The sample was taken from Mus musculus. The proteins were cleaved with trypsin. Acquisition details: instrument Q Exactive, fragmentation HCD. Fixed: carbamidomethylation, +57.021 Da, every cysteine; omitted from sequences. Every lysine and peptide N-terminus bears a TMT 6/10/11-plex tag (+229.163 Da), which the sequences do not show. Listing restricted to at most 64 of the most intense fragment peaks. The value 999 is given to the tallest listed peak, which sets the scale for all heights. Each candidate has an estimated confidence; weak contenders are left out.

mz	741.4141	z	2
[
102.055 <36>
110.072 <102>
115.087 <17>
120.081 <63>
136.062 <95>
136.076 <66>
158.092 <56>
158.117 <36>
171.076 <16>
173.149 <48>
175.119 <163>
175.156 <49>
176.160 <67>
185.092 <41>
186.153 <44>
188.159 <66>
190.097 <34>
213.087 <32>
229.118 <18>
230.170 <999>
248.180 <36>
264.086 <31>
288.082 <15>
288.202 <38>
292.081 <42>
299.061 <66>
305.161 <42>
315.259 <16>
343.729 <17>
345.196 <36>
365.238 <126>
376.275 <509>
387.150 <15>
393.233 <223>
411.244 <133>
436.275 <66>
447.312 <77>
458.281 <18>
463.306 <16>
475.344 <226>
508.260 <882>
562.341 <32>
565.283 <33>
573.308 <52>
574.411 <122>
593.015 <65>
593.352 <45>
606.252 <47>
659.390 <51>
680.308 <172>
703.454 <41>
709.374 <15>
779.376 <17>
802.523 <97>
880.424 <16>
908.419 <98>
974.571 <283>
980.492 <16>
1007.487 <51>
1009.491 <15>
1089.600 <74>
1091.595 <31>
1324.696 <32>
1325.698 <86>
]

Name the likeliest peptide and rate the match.
YN(+0.98)GDVEVVK
Assignment confidence: 0.99

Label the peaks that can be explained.
  102.055 immonium E
  136.076 immonium Y
  229.118 int VE
  230.170 tag ion
  288.082 int N(+0.98)GD
  365.238 a1+
  376.275 y1+
  387.150 int N(+0.98)GDV
  393.233 b1+
  475.344 y2+
  508.260 b2+
  565.283 b3+
  574.411 y3+
  680.308 b4+
  703.454 y4+
  779.376 b5+
  802.523 y5+
  880.424 a6+
  908.419 b6+
  974.571 y7+
  1007.487 b7+
  1089.600 y8+